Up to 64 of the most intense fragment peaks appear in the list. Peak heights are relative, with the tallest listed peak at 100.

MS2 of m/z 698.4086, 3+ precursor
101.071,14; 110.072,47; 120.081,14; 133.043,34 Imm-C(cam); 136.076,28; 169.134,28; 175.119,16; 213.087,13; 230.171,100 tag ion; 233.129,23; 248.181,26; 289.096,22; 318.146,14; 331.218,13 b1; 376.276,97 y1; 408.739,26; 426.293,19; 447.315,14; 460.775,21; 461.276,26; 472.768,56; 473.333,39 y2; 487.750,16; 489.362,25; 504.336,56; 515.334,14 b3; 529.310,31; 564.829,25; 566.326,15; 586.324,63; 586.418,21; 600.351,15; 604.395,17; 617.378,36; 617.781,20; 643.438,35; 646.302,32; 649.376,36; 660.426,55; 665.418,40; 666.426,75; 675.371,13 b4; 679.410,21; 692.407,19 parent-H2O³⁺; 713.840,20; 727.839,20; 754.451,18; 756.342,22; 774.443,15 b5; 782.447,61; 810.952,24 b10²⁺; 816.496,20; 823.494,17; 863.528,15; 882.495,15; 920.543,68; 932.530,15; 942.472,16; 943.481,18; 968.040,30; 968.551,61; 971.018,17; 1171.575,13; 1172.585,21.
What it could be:
1. (+229.16)-TAIC(+57.02)VIC(+57.02)SEK(+229.16)PK(+229.16)	90%
PTMs: a TMT 6/10/11-plex tag on the N-terminus, carbamidomethylation on C4, carbamidomethylation on C7, a TMT 6/10/11-plex tag on K10 and a TMT 6/10/11-plex tag on K12
Elemental formula: C83[13C]12H164N19[15N]3O25S2
Precursor mass error: +2.2 ppm
Share of listed intensity explained: 20%
Cleavages seen: 6 of 11
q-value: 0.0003
Order taken from the database: A2-I3, I6-K10

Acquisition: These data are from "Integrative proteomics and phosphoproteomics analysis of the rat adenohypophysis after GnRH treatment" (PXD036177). organism=Rattus norvegicus. Sample conditions: material: adenohypophysis; multiplexed conditions: negative control and GnRH (gonadorelin) treated. The digestion used trypsin. Mass spectrometer Q Exactive HF, fragmentation HCD.